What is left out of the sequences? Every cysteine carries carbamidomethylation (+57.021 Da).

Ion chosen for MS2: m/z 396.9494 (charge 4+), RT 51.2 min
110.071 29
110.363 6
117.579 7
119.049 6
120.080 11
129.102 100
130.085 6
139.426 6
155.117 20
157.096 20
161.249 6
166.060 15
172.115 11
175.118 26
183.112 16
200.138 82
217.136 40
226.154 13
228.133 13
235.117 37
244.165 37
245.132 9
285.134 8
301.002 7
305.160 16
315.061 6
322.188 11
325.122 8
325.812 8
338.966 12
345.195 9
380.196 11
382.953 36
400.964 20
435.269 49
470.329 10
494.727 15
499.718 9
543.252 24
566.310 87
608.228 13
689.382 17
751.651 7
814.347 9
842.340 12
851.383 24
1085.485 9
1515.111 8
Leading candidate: VGVMIPHFCYHPK
Estimated probability: 90%
Alternatives: none
Modifications: only the fixed ones
Monoisotopic mass: 1583.7741 Da
Order taken from the database: V1-G2, V3-I5, F8-H11, P12-K13
Annotation:
- 244.17: y(2)
- 851.38: y(6)
- 494.73: y(7)(2+)
- 1085.49: y(8)
- 543.25: y(8)(2+)
- 157.10: b(2)
- 130.09: y(1)-NH3
- 226.15: y(2)-H2O
- 129.10: a(2)
- 608.23: internal-HFCY
- 842.34: internal-PHFCYH
- 110.07: Imm-H
- 120.08: Imm-F

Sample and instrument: The sample material stems from Nitrospira moscoviensis. Experimental condition: run type: fraction series; strain: M-1; genome: NZ_CP011801.1; material: cells; medium: NOB mineral salts medium with nitrite; setting: membrane bioreactor, steady state; extract: soluble protein fraction, high pH reversed-phase fractionated; fraction: high pH fraction 7. Proteolytic enzyme: trypsin. Spectra were acquired on Q Exactive.